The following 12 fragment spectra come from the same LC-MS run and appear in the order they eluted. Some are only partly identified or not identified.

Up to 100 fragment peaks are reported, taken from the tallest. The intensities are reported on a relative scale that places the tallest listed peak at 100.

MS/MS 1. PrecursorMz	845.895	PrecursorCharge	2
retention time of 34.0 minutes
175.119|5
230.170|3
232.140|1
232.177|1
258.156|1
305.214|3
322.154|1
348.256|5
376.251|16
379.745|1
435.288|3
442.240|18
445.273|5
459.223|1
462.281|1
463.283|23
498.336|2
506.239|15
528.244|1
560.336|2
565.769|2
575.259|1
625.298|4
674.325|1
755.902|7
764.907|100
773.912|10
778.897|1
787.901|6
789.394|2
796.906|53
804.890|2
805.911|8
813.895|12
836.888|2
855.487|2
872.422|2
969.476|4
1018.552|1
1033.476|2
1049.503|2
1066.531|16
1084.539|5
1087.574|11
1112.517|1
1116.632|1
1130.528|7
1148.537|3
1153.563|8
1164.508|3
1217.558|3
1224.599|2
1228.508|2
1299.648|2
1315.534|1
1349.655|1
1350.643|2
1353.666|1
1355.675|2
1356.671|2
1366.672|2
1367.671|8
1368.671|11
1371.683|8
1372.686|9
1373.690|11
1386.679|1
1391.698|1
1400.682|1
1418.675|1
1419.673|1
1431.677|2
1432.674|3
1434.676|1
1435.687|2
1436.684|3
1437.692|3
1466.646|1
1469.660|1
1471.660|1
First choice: [TMTpro]-ASPPPTYS[Phospho]PSM[Oxidation]R
Conf.: very high, 99%
Mods: a TMTpro tag on the N-terminus, phosphorylation on S8 and oxidation on M11
Cleavages seen: 8 of 11
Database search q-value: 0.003
Protein's organism: Homo sapiens
Precursor neutral mass: 1689.775 Da
Residues the ladder does not order: P4-T6, P9-S10
Peak assignments:
796.906: prec-H3PO4++
463.283: b2
442.240: y4-CH4SO
376.251: b1
506.239: y4
813.895: prec-CH4SO++
1087.574: b8-H3PO4
1130.528: y10-H3PO4
175.119: y1
445.273: b2-H2O
348.256: a1
305.214: cleaved tag
1164.508: y10-CH4SO
1217.558: y11-H3PO4
435.288: a2
836.888: prec-H2O++
1228.508: y10
1033.476: y9-H3PO4
855.487: b6
565.769: y10-H3PO4++
560.336: b3
1018.552: b7
459.223: int. PPTY
575.259: y5-H3PO4
322.154: y2
1315.534: y11
258.156: y2-CH4SO

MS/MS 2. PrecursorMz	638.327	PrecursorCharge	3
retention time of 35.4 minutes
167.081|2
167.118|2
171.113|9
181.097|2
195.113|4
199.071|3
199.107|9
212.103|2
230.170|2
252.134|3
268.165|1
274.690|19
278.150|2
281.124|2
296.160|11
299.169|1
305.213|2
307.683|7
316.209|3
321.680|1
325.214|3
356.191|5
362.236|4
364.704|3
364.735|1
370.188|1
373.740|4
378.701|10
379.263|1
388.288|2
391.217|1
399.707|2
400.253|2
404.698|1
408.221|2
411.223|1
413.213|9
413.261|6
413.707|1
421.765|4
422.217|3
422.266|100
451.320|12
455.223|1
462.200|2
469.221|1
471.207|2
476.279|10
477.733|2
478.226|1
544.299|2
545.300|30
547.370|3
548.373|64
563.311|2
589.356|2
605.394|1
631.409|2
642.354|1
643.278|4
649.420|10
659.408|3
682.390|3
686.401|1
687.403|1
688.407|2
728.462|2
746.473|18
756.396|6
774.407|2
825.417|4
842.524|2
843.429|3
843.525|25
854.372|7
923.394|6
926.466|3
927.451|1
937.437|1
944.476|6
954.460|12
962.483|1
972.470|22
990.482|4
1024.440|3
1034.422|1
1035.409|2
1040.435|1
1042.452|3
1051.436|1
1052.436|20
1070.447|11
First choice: [TMTpro]-GNS[Phospho]PNSEPPTPK[TMTpro]
Conf.: very high, 99%
Mods: a TMTpro tag on the N-terminus, phosphorylation on S3 and a TMTpro tag on K12
Cleavages seen: 9 of 11
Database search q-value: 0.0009
Protein's organism: Homo sapiens
Precursor neutral mass: 1911.959 Da
Residues the ladder does not order: P4-N5, S6-E7
Peak assignments:
422.266: y5++
548.373: y2
545.300: b3-H3PO4
843.525: y5
972.470: b7-H3PO4
1052.436: b7-H2O
274.690: y2++
746.473: y4
451.320: y1
1070.447: b7
296.160: int. PPT
476.279: b2
649.420: y3
171.113: int. PT-CO
199.107: int. PT
854.372: b5
923.394: b6-H2O
756.396: b5-H3PO4
413.261: y5-H2O++
373.740: y4++
362.236: b1
643.278: b3
195.113: int. PP
316.209: y3-H2O++
1042.452: a7
843.429: b6-H3PO4
325.214: y3++
631.409: y3-H2O
181.097: int. PT-H2O
278.150: int. PPT-H2O
212.103: int. PN
305.213: cleaved tag
728.462: y4-H2O
167.118: int. PP-CO
642.354: b4-H3PO4
364.735: y4-H2O++

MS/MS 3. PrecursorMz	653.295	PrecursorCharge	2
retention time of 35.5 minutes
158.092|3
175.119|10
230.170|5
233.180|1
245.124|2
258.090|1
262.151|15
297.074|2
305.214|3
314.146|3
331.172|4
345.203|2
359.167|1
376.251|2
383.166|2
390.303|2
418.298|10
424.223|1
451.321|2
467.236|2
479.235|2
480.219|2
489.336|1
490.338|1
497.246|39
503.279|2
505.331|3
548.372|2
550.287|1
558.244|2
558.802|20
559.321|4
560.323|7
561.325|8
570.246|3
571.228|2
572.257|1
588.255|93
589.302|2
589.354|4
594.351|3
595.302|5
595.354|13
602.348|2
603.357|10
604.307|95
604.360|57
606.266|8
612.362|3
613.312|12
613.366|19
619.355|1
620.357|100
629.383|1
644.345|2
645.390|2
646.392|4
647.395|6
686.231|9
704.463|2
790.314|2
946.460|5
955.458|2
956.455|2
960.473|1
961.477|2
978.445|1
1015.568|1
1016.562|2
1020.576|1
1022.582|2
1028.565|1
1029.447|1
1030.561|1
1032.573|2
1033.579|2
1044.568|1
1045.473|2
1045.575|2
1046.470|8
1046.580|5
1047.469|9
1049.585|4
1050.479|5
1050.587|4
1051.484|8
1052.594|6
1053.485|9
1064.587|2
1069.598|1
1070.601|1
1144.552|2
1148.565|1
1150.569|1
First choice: [TMTpro]-LSDPC[Carbamidomethyl]S[Phospho]SR
Conf.: very high, 99%
Mods: a TMTpro tag on the N-terminus, carbamidomethylation on C5 and phosphorylation on S6
Cleavages seen: 5 of 7
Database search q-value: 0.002
Protein's organism: Homo sapiens
Precursor neutral mass: 1304.575 Da
Residues the ladder does not order: P4-S6
Peak assignments:
620.357: b3
604.307: prec-H3PO4++
588.255: y5-H3PO4
262.151: y2
175.119: y1
418.298: b1
686.231: y5
946.460: b6-H3PO4
331.172: y3-H3PO4
505.331: b2
305.214: cleaved tag
158.092: y1-NH3
390.303: a1
245.124: y2-NH3
602.348: b3-H2O
790.314: y7-H3PO4
258.090: int. PC[Carbamidomethyl]

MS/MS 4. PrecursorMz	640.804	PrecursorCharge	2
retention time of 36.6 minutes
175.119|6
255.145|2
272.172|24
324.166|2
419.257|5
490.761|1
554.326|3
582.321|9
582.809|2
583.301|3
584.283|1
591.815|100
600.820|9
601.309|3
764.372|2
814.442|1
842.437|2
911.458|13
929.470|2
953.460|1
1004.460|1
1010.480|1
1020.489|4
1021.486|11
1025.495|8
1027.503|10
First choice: [TMTpro]-NYPYS[Phospho]PR
Conf.: very high, 99%
Mods: a TMTpro tag on the N-terminus and phosphorylation on S5
Cleavages seen: 5 of 6
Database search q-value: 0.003
Protein's organism: Homo sapiens
Precursor neutral mass: 1279.593 Da
Residues the ladder does not order: P3-Y4
Peak assignments:
591.815: prec-H3PO4++
272.172: y2
911.458: b5-H3PO4
582.321: b2
175.119: y1
419.257: b1
601.309: y5-H3PO4
554.326: a2
255.145: y2-NH3
764.372: y6-H3PO4
842.437: b4
814.442: a4

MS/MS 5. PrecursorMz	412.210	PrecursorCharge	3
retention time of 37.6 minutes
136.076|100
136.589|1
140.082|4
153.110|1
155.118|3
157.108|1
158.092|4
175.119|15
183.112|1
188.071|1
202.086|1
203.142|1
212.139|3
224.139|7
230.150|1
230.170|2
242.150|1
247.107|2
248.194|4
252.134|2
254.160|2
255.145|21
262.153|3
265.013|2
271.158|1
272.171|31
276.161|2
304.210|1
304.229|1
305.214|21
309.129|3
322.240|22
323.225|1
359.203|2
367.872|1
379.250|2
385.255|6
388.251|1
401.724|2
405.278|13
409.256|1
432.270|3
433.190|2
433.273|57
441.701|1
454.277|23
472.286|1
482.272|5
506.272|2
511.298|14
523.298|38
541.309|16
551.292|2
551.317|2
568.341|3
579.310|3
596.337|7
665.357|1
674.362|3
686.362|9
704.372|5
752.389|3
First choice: [TMTpro]-QYS[Phospho]SLPR
Conf.: moderate, 65%
Other contenders: [TMTpro]-QYSS[Phospho]LPR [very low, 30%]
Positional isomers that this scan does not fully resolve.
Protein's organism: Homo sapiens
Precursor neutral mass: 1233.608 Da
Peak assignments, assuming the first:
136.076: imm. Y
433.273: b1
272.171: y2
454.277: y4-H2O
255.145: y2-NH3
305.214: cleaved tag
541.309: y5-H3PO4
175.119: y1
405.278: a1
596.337: b2
385.255: y3
704.372: y6-H3PO4
158.092: y1-NH3
568.341: a2
752.389: b4-H3PO4
579.310: b2-NH3
254.160: y2-H2O
136.589: y2++
271.158: y5-H3PO4++
665.357: b3-H3PO4
157.108: y1-H2O
472.286: y4

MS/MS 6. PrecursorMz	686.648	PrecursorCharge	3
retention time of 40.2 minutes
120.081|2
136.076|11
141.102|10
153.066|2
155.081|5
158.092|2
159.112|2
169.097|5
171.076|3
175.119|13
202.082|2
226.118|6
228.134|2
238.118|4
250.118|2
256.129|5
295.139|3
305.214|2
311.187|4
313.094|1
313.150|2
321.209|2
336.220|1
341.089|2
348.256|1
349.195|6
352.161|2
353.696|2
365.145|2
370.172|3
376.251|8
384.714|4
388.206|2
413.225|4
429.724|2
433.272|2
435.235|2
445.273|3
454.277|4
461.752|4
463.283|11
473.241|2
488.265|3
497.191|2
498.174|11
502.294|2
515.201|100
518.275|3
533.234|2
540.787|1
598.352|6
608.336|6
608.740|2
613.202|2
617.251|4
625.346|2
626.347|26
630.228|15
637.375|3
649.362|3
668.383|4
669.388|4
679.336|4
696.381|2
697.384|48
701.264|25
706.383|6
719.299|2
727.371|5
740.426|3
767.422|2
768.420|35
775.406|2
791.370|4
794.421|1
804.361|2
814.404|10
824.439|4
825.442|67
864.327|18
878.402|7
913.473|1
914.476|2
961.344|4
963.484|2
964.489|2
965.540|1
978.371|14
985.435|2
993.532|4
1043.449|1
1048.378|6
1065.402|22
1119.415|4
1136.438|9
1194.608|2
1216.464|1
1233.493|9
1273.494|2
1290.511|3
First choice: [TMTpro]-ASYAAGPASNYADPY[Phospho]R
Conf.: very high, 99%
Mods: a TMTpro tag on the N-terminus and phosphorylation on Y15
Cleavages seen: 14 of 15
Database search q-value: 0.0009
Protein's organism: Homo sapiens
Precursor neutral mass: 2056.922 Da
Residues the ladder does not order: P14-Y15
Peak assignments:
515.201: y3
825.442: b6
697.384: b4
768.420: b5
626.347: b3
701.264: y5
1065.402: y8
864.327: y6
630.228: y4
978.371: y7
175.119: y1
498.174: y3-NH3
463.283: b2
136.076: imm. Y
141.102: int. PA-CO
1136.438: y9
1233.493: y10
376.251: b1
226.118: int. AGP
1048.378: y8-NH3
598.352: a3
608.336: b3-H2O
169.097: int. PA
155.081: int. GP
256.129: int. PAS
238.118: int. PAS-H2O
669.388: a4
993.532: b8
617.251: y10++
961.344: y7-NH3
1119.415: y9-NH3
445.273: b2-H2O
370.172: int. PASN
1290.511: y11
740.426: a5
497.191: y3-H2O
365.145: int. SNY
202.082: int. SN
533.234: int. PASNY
313.150: int. GPAS
608.740: y10-NH3++
341.089: int. PY[Phospho]
613.202: y4-NH3
305.214: cleaved tag
158.092: y1-NH3
1194.608: b10
1273.494: y11-NH3
965.540: a8
348.256: a1
1216.464: y10-NH3
313.094: int. PY[Phospho]-CO

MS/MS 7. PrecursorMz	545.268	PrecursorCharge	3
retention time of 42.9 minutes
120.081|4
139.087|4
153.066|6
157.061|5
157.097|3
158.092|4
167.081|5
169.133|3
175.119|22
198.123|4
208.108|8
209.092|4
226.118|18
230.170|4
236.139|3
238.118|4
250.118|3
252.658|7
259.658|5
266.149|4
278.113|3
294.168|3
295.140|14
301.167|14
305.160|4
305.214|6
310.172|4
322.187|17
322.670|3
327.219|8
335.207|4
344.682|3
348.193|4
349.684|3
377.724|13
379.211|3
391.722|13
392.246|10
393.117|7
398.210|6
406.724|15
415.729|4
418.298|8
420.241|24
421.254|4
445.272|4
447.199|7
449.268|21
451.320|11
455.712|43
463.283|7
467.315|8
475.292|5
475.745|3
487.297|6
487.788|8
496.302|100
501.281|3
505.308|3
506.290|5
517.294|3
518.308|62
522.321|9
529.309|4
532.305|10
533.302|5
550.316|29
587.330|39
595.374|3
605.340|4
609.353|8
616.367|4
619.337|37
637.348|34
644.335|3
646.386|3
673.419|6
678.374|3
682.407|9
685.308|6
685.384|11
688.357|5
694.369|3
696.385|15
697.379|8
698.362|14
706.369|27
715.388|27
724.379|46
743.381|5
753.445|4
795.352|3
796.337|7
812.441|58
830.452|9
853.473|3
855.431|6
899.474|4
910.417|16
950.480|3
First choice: [TMTpro]-SGTSSPQS[Phospho]PVFR
Conf.: very high, 99%
Mods: a TMTpro tag on the N-terminus and phosphorylation on S8
Cleavages seen: 10 of 11
Protein's organism: Homo sapiens
Precursor neutral mass: 1632.782 Da
Residues the ladder does not order: P6-Q7
Peak assignments:
518.308: y4
812.441: y7-H3PO4
724.379: b5
455.712: y7++
587.330: y5-H3PO4
619.337: b4-H2O
637.348: b4
550.316: b3
715.388: y6-H3PO4
706.369: b5-H2O
175.119: y1
449.268: b2
226.118: int. PQ
322.187: y2
910.417: y7
406.724: y7-H3PO4++
696.385: a5
532.305: b3-H2O
392.246: b1
522.321: a3
609.353: a4
447.199: y7-NH3++
796.337: y6-NH3
393.117: int. PQS[Phospho]
305.214: cleaved tag
685.308: y5
259.658: y4++
305.160: y2-NH3
198.123: int. PQ-CO
120.081: imm. F
899.474: y8-H3PO4
158.092: y1-NH3
421.254: y3
294.168: y5-H3PO4++
795.352: y6-H2O
501.281: y4-NH3

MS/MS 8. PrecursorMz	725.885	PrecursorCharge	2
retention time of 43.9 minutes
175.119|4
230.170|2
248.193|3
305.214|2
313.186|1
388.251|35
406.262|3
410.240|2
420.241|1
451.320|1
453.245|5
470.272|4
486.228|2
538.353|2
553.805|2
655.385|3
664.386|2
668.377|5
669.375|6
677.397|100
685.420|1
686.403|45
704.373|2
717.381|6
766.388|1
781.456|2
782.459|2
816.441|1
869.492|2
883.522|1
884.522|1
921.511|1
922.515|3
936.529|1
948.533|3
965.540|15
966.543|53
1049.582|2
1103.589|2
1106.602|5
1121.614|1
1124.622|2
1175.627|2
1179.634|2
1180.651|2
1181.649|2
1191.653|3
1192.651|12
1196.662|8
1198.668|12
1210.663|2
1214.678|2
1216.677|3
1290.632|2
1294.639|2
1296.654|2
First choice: [TMTpro]-T[Phospho]PSLPTPPTR
Conf.: high, 90%
Mods: a TMTpro tag on the N-terminus and phosphorylation on T1
Cleavages seen: 5 of 9
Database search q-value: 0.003
Protein's organism: Homo sapiens
Precursor neutral mass: 1449.755 Da
Residues the ladder does not order: P2-S3, P5-T6, P7-T9
Peak assignments:
965.540: y9
668.377: y6
453.245: y4-NH3
470.272: y4
175.119: y1
305.214: cleaved tag
781.456: y7
486.228: b1
685.420: b4-H3PO4
883.522: b6-H3PO4

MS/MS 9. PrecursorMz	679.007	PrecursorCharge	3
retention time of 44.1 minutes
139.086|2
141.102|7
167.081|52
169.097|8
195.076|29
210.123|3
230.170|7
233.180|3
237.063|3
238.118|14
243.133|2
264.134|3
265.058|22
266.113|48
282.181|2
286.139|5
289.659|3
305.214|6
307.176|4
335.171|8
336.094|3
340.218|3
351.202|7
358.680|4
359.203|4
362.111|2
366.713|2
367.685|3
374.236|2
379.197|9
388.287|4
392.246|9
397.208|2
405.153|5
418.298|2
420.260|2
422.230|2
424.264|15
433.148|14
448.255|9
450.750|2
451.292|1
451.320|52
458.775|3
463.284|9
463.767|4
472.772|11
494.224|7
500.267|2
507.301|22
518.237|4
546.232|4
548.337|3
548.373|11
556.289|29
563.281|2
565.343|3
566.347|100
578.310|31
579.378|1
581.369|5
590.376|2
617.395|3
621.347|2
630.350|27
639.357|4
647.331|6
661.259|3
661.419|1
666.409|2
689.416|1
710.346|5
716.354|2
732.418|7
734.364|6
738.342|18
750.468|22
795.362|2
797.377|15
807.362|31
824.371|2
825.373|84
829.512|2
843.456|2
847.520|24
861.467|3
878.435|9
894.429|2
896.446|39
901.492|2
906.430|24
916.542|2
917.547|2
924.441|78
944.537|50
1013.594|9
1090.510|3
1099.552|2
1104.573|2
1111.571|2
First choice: [TMTpro]-SADC[Carbamidomethyl]SVPS[Phospho]PALDK[TMTpro]
Conf.: very high, 99%
Mods: a TMTpro tag on the N-terminus, carbamidomethylation on C4, phosphorylation on S8 and a TMTpro tag on K13
Cleavages seen: 11 of 12
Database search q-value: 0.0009
Protein's organism: Homo sapiens
Precursor neutral mass: 2033.999 Da
Residues the ladder does not order: P7-S8
Peak assignments:
566.347: y2
825.373: b5
924.441: b6
451.320: y1
896.446: a6
807.362: b5-H2O
578.310: b3
556.289: y7++
906.430: b6-H2O
847.520: y5
507.301: y7-H3PO4++
265.058: int. PS[Phospho]
750.468: y4
738.342: b4
424.264: y5++
797.377: a5
433.148: int. PS[Phospho]PA
463.284: b2
392.246: b1
1013.594: y7-H3PO4
169.097: int. PA
141.102: int. PA-CO
305.214: cleaved tag
710.346: a4
546.232: int. PS[Phospho]PAL
1090.510: b8-H3PO4
340.218: y3++
336.094: int. S[Phospho]PA
237.063: int. PS[Phospho]-CO
548.337: y2-H2O
661.259: int. PS[Phospho]PALD
458.775: y6-H3PO4++
282.181: int. PAL
397.208: int. PALD
917.547: y6-H3PO4 iso1
916.542: y6-H3PO4
1111.571: y7
362.111: int. PS[Phospho]P
829.512: y5-H2O
661.419: y3-H2O

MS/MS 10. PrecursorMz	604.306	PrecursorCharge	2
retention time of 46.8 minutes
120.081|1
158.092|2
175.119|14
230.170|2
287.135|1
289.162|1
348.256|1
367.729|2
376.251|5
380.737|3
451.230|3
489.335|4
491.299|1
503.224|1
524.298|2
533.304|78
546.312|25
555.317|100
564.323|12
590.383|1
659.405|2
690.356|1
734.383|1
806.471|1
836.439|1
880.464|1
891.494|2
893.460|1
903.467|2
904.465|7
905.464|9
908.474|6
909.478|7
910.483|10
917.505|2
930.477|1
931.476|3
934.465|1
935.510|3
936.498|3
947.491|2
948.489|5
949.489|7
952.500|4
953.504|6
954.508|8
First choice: [TMTpro]-ALTS[Phospho]FER
Conf.: very high, 98%
Mods: a TMTpro tag on the N-terminus and phosphorylation on S4
Cleavages seen: 5 of 6
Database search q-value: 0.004
Protein's organism: Homo sapiens
Precursor neutral mass: 1206.597 Da
Residues the ladder does not order: F5-E6
Peak assignments:
555.317: prec-H3PO4++
175.119: y1
376.251: b1
489.335: b2
451.230: y3
935.510: b6-H3PO4
659.405: b4-H3PO4
158.092: y1-NH3
590.383: b3
734.383: y6-H3PO4
120.081: imm. F
348.256: a1
806.471: b5-H3PO4
287.135: y2-NH3

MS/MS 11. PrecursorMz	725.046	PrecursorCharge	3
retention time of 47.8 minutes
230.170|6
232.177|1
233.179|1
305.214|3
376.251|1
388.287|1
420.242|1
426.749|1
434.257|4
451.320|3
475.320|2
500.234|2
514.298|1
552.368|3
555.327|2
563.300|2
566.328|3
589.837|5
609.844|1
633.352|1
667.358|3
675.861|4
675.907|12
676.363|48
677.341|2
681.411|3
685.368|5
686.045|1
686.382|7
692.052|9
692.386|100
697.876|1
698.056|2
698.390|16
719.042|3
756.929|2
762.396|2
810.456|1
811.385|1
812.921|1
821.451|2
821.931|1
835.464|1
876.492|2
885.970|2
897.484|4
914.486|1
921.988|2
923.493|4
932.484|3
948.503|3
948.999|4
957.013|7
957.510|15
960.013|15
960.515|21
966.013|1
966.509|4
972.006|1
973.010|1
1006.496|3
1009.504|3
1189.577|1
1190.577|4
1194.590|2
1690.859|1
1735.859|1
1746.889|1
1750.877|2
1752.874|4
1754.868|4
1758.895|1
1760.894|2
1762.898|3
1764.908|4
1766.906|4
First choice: [TMTpro]-EENK[TMTpro]S[Phospho]SEETK[TMTpro]
Conf.: very high, 99%
Mods: a TMTpro tag on the N-terminus, a TMTpro tag on K4, phosphorylation on S5 and a TMTpro tag on K10
Cleavages seen: 9 of 9
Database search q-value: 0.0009
Protein's organism: Homo sapiens
Precursor neutral mass: 2172.116 Da
Residues the ladder does not order: none
Peak assignments:
692.386: prec-H3PO4+++
589.837: b5-H3PO4++
966.509: y6-H3PO4
897.484: y5
434.257: b1
552.368: y2
451.320: y1
719.042: prec-H2O+++
681.411: y3
305.214: cleaved tag
563.300: b2
762.396: b8-H3PO4++
821.451: y9-H3PO4++
555.327: b4++
756.929: y8-H3PO4++
677.341: b3
697.876: b7-H3PO4++
810.456: y4
633.352: b6-H3PO4++
812.921: b9-H3PO4++
811.385: b8++

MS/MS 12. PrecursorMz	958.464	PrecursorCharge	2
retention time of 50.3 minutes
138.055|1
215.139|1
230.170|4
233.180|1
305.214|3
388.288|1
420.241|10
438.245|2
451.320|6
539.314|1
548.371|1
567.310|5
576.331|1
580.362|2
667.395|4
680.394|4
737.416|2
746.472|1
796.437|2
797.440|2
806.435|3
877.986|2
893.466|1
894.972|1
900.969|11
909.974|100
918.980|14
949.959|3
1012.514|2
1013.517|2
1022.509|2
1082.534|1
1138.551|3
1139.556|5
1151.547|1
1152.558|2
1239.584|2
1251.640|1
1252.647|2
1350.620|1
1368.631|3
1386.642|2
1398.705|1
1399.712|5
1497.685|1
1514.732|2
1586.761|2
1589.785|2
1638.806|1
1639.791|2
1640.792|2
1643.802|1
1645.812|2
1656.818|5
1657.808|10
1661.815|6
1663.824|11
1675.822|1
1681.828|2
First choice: [TMTpro]-DFLGS[Phospho]SEESEK[TMTpro]
Conf.: high, 95%
Mods: a TMTpro tag on the N-terminus, phosphorylation on S5 and a TMTpro tag on K11
Cleavages seen: 9 of 10
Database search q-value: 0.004
Protein's organism: Homo sapiens
Precursor neutral mass: 1914.913 Da
Residues the ladder does not order: S6-E7
Peak assignments:
420.241: b1
451.320: y1
567.310: b2
680.394: b3
667.395: y3
806.435: b5-H3PO4
1138.551: y8-H3PO4
305.214: cleaved tag
1013.517: y6 iso1
1012.514: y6
796.437: y4
580.362: y2
1252.647: y9-H3PO4 iso1
1022.509: b7-H3PO4
737.416: b4
1151.547: b8-H3PO4
1398.705: y10-H3PO4
1251.640: y9-H3PO4
893.466: b6-H3PO4
539.314: a2

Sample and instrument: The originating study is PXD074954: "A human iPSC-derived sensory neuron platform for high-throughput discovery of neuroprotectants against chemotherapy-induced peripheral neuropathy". The sample under study is from Homo sapiens. Sample conditions: run type: fraction series; extract: Fe-NTA phosphopeptide enrichment; fraction: 2. Digestion enzyme: trypsin. Spectra from Orbitrap Ascend, fragmentation method HCD.